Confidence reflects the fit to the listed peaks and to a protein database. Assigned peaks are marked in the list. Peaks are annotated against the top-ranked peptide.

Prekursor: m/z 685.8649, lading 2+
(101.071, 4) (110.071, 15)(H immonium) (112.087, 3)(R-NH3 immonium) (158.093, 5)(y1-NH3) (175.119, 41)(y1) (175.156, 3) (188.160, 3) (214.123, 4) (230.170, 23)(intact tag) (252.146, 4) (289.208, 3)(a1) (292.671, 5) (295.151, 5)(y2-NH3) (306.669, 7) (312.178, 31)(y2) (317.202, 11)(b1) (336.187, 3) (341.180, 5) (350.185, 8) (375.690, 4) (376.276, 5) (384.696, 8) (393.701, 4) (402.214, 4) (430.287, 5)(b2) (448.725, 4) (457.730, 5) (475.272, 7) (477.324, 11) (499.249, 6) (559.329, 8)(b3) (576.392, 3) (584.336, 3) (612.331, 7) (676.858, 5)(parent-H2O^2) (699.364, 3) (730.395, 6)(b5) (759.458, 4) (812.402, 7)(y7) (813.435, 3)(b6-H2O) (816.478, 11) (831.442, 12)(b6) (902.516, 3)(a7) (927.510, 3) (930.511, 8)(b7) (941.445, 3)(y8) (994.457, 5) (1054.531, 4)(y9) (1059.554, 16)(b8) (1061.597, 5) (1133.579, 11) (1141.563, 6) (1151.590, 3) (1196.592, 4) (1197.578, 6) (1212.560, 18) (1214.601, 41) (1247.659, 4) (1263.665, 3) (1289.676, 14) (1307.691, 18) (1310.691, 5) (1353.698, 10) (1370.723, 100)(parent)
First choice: (+229.16)-SLEGNTVEHR (secure, 99%)
Modified residues: a TMT 6/10/11-plex tag on the N-terminus
Intensity explained: 52%
Peptide ends: one end was not made by the enzyme
Residues whose order the peaks leave open: G4-N5

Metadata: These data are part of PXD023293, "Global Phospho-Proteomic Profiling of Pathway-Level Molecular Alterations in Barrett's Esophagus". The biological material was derived from Homo sapiens. Recorded for this sample: material: esophageal biopsy; multiplexed: Barrett's esophagus, paired adjacent normal and non-Barrett's control biopsies. Enzyme: trypsin. Run on Q Exactive HF-X. Fragment peaks have been charge-reduced to 1+ wherever their charge could be determined.